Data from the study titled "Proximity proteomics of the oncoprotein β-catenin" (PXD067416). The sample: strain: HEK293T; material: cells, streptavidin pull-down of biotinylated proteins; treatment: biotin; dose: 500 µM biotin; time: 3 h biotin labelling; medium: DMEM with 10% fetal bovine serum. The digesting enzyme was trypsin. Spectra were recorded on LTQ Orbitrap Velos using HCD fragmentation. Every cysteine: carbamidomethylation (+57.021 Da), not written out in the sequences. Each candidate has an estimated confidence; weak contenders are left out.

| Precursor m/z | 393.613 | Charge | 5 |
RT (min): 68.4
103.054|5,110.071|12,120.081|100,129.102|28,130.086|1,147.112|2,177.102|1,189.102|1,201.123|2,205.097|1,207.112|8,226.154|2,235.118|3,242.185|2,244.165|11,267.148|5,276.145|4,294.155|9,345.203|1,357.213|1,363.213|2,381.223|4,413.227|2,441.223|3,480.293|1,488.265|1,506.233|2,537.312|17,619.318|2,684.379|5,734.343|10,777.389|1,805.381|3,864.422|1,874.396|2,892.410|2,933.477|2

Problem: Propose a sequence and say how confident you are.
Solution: LKDLSRFDASFFGVHPK (confidence 0.99)

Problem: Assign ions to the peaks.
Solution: 147.112 y1+; 244.165 y2+; 381.223 y3+; 480.293 y4+; 537.312 y5+; 684.379 y6+; 242.185 b2+; 357.213 b3+; 488.265 b8++; 129.102 y1-H2O+; 130.086 y1-NH3+; 226.154 y2-H2O+; 363.213 y3-H2O+; 177.102 internal FG-CO; 201.123 internal LS; 205.097 internal FG; 235.118 internal HP; 294.155 internal GVH; 441.223 internal FGVH; 506.233 internal SRFD; 110.071 immonium H; 120.081 immonium F

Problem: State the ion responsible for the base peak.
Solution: That peak, m/z 120.081, is immonium F: the immonium ion of phenylalanine.

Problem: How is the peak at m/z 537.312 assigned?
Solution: m/z 537.312 represents y5+, namely the last 5 residues (GVHPK), charge 1+.

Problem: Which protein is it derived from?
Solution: Fatty acid synthase (FASN, P49327), residues 54 to 70.

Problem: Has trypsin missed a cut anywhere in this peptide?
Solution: Number missed: 2, directly after K2 and R6.